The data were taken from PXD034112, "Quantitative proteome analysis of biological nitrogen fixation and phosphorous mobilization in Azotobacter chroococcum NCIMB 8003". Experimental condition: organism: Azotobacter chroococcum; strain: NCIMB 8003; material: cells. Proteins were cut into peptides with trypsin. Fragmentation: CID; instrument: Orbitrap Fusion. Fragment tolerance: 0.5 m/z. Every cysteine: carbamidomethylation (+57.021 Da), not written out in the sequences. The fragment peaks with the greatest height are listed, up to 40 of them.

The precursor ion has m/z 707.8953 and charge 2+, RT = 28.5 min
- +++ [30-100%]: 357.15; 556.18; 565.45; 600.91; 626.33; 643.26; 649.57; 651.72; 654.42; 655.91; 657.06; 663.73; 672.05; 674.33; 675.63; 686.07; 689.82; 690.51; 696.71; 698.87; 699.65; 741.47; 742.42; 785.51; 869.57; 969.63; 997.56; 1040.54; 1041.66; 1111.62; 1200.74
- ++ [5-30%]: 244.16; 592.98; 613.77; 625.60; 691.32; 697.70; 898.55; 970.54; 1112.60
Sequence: TLAAIRDQKEGAAA - high, 99%
Modified residues: none | Molecular formula: C59H103N19O21 | Calculated monoisotopic mass: 1413.7576 Da | Explained intensity: 33% | Bonds covered: 7 of 13 | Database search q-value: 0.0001 | Precursor neutral mass: 1413.776 Da | Residues whose order the peaks leave open: T1-L2, I5-R6, E10-A14
Peak labels: [(357.15, "b4"), (565.45, "y11²⁺"), (600.91, "y12²⁺"), (626.33, "b6"), (674.33, "y7"), (698.87, "prec-H2O²⁺"), (741.47, "b7"), (742.42, "b7 iso1"), (869.57, "b8"), (997.56, "b9"), (1200.74, "y12")]